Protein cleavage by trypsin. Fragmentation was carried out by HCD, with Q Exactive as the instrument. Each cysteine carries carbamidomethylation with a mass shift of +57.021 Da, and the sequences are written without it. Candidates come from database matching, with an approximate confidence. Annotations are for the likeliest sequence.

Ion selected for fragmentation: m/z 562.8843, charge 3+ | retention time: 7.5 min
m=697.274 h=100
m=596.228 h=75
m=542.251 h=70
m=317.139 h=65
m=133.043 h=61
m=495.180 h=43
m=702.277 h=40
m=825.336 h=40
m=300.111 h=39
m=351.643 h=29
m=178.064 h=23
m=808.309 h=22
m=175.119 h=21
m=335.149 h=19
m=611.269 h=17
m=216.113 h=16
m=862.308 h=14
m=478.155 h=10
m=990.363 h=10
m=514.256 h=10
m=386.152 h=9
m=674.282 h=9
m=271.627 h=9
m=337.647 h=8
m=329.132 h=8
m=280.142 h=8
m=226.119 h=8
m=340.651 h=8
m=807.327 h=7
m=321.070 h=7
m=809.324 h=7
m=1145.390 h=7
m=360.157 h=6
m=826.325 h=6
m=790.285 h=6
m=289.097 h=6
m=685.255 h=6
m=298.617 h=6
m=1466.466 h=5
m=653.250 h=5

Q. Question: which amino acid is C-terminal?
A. Residue: arginine (R).

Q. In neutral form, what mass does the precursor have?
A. 1685.631 Da, i.e. (m/z − 1.00728) × 3.

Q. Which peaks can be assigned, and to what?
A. 175.119 y1; 335.149 y2; 495.180 y3; 596.228 y4; 298.617 y4^2; 697.274 y5; 825.336 y6; 1145.390 y8; 317.139 b2; 542.251 b4; 271.627 b4^2; 702.277 b5; 351.643 b5^2; 862.308 b6; 990.363 b7; 478.155 y3-NH3; 807.327 y6-H2O; 808.309 y6-NH3; 300.111 b2-NH3; 685.255 b5-NH3; 133.043 a1; 514.256 a4; 674.282 a5; 226.119 internal PQ; 289.097 internal QC; 321.070 internal CC

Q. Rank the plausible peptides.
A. {"CRPQCCQTTCCR": 0.99}

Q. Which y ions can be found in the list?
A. y1, y2, y3, y4, y5, y6 and y8.

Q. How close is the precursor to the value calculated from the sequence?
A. Referenced to the computed m/z of 562.8844, the error is -0.1 ppm.

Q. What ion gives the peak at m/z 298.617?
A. Ion: y4^2. m/z: 298.617. Corresponds to the last 4 residues (TCCR), charge 2+.